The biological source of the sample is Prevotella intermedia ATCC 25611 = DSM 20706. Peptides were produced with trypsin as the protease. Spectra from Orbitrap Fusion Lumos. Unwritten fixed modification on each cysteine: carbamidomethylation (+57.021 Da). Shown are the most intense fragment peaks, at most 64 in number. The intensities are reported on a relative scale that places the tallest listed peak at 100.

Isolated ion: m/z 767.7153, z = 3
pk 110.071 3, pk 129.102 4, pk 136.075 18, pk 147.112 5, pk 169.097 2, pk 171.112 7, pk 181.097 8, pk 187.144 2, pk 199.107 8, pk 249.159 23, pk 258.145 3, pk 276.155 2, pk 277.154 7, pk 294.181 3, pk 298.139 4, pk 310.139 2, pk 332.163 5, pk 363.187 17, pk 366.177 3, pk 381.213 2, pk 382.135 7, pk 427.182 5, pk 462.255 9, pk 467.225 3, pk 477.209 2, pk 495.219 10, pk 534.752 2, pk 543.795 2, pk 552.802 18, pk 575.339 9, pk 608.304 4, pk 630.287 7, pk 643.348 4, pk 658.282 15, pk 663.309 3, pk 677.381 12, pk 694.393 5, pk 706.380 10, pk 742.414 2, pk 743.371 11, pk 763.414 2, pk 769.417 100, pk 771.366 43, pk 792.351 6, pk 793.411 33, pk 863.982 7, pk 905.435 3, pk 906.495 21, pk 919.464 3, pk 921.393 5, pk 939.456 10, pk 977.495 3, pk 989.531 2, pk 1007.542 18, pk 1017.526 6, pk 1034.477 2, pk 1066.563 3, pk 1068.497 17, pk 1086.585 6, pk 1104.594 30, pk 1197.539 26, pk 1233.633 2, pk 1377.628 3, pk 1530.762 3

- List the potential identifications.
  YIEDHLPAEEPTLSMLVSEK
Assignment confidence: 99%

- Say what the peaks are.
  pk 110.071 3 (imm. H), pk 129.102 4 (y1-H2O), pk 136.075 18 (imm. Y), pk 147.112 5 (y1), pk 169.097 2 (PA internal), pk 171.112 7 (PT-CO internal), pk 181.097 8 (PT-H2O internal), pk 187.144 2 (?), pk 199.107 8 (PT internal), pk 249.159 23 (a2), pk 258.145 3 (y2-H2O), pk 276.155 2 (y2), pk 277.154 7 (b2), pk 294.181 3 (?), pk 298.139 4 (PAE internal), pk 310.139 2 (?), pk 332.163 5 (LSM internal), pk 363.187 17 (y3), pk 366.177 3 (DHL internal), pk 381.213 2 (?), pk 382.135 7 (EDH internal), pk 427.182 5 (PAEE internal), pk 462.255 9 (y4), pk 467.225 3 (?), pk 477.209 2 (?), pk 495.219 10 (IEDH internal), pk 534.752 2 (b9++), pk 543.795 2 (y10-H2O++), pk 552.802 18 (y10++), pk 575.339 9 (y5), pk 608.304 4 (?), pk 630.287 7 (a5), pk 643.348 4 (PTLSML internal), pk 658.282 15 (b5), pk 663.309 3 (?), pk 677.381 12 (?), pk 694.393 5 (?), pk 706.380 10 (y6), pk 742.414 2 (?), pk 743.371 11 (a6), pk 763.414 2 (?), pk 769.417 100 (?), pk 771.366 43 (b6), pk 792.351 6 (?), pk 793.411 33 (y7), pk 863.982 7 (?), pk 905.435 3 (?), pk 906.495 21 (y8), pk 919.464 3 (?), pk 921.393 5 (?), pk 939.456 10 (b8), pk 977.495 3 (?), pk 989.531 2 (y9-H2O), pk 1007.542 18 (y9), pk 1017.526 6 (?), pk 1034.477 2 (?), pk 1066.563 3 (?), pk 1068.497 17 (b9), pk 1086.585 6 (y10-H2O), pk 1104.594 30 (y10), pk 1197.539 26 (b10), pk 1233.633 2 (y11), pk 1377.628 3 (b12-H2O), pk 1530.762 3 (y14)

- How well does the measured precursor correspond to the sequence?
  From the calculated m/z, 767.7155, an error of -0.2 ppm follows.

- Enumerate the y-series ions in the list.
  y1, y2, y3, y4, y5, y6, y7, y8, y9, y10, y11 and y14.

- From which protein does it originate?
  4-hydroxythreonine-4-phosphate dehydrogenase (CTI18_00200, A0A246ET12), residues 138 to 157 (other genes whose proteins hold it: 7).